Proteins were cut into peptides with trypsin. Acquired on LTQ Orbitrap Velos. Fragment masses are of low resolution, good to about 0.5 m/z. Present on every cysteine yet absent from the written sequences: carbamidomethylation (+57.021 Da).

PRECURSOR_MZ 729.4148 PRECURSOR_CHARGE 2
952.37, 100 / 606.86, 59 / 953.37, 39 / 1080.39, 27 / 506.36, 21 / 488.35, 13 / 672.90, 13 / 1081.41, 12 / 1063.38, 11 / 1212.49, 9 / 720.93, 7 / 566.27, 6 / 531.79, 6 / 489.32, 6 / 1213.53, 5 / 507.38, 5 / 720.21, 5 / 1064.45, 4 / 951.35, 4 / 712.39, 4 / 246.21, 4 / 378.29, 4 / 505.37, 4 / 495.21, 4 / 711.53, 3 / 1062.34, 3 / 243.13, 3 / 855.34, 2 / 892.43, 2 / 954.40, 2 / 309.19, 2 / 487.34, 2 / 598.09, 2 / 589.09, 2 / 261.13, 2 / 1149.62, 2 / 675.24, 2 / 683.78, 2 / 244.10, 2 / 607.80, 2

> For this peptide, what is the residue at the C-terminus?
Arginine (R)

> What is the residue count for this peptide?
Peptide length = 12 residues.

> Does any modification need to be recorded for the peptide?
Yes. Mods: a SILAC label on K2, a SILAC label on K3 and a heavy SILAC label on R12.

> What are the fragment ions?
309.19	y_3+ +AGR(+6.02)
495.21	y_4+ +W
566.27	y_5+ +A
855.34	y_7+ +CE
952.37	y_8+ +P
1080.39	y_9+ +Q
1212.49	y_10+ +K(+4.03)
606.86	y_10++
672.90	y_11++ +K(+4.03)
246.21	b_2+ +LK(+4.03)
378.29	b_3+ +K(+4.03)
506.36	b_4+ +Q
892.43	b_7+ +PCE
1149.62	b_9+ +AW
1063.38	y_9-NH3+
531.79	y_9-H2O++
488.35	b_4-H2O+
507.38	b_4+ isotope
953.37	y_8+ isotope
1064.45	y_9-NH3+ isotope
1081.41	y_9+ isotope
1213.53	y_10+ isotope

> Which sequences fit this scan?
LK(+4.03)K(+4.03)QPCEAWAGR(+6.02)
Probability: 99%

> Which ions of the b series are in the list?
b2, b3, b4, b7 and b9.